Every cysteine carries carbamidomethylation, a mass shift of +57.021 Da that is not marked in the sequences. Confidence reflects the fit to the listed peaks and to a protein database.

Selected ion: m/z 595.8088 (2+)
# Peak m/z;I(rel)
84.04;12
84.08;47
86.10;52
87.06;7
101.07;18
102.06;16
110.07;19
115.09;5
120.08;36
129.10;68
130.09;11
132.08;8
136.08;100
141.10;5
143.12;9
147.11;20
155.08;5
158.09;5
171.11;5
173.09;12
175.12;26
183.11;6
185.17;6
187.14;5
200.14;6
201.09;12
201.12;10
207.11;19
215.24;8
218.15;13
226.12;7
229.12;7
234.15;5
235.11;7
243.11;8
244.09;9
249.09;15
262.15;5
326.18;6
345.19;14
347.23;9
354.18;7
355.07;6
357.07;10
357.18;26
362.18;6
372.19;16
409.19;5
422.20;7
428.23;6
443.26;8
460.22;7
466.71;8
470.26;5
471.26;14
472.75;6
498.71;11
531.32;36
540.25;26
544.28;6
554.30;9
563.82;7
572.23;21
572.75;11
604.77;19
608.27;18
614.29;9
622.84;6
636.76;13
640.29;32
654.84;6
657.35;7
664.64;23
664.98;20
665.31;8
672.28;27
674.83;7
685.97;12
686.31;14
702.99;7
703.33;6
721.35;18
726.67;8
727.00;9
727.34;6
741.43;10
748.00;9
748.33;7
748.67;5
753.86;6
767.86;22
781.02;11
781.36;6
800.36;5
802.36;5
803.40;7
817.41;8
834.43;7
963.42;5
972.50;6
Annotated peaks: 147.11 is y1+ +K | 422.20 is y4+ +M[+15.9949]AG | 608.27 is y6+ +AD | 721.35 is y7+ +I | 834.43 is y8+ +L | 229.12 is b2+ +LD | 357.18 is b3+ +Q | 470.26 is b4+ +L | 129.10 is y1-H2O+ | 130.09 is y1-NH3+ | 657.35 is y7-CH4SO+ | 817.41 is y8-NH3+ | 472.75 is y9-H2O++ | 201.12 is a2+ | 84.04 is imm. Q-NH3 | 84.08 is imm. K-NH3 | 86.10 is imm. L/I | 101.07 is imm. Q
First choice: LDQLIADM[+15.9949]AGK - probable, 90%
Chemical formula: C50H87N13O18S
Precursor error: +1.5 ppm
Matched intensity: 26%
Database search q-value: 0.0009
Protein match: 60S acidic ribosomal protein P2 (Esi_0080_0071, D7G7B6)
Protein's organism: Ectocarpus siliculosus
Observed mass: 1189.603 Da

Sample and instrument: Source species: Ectocarpus siliculosus. Sample details: strain: Ec32; material: histones from isolated nuclei; extract: acid-extracted histones, SDS-PAGE gel band, protease digest. Proteins were subjected to digestion with trypsin. The spectra come from Q Exactive HF-X, and fragmentation was by HCD.